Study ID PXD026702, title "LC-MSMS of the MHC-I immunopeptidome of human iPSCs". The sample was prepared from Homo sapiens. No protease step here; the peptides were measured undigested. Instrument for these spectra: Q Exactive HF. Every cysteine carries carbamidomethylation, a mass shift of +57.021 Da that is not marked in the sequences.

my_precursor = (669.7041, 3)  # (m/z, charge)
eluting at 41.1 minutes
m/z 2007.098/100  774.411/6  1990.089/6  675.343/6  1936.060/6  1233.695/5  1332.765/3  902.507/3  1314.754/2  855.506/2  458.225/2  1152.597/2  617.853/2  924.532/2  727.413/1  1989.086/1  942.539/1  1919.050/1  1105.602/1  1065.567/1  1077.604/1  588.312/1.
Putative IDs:
1. (ac)-SIRVTQKSYKVSTSGPRA, 0.90
Share of listed intensity explained: 88%
Bonds covered: 7 of 17
Source protein: Keratin, type II cytoskeletal 8 (KRT8, P05787)
Species: Homo sapiens
Observed mass: 2006.090 Da
Fragment ions: prec at 2007.098; y8 at 774.411; y7 at 675.343; b10 at 1233.695; b11 at 1332.765; y9 at 902.507; b11-18 at 1314.754; b7 at 855.506; y11 at 1152.597; b8-18 at 924.532; b6 at 727.413; b8 at 942.539; b9 at 1105.602; y10 at 1065.567; a9 at 1077.604; y6 at 588.312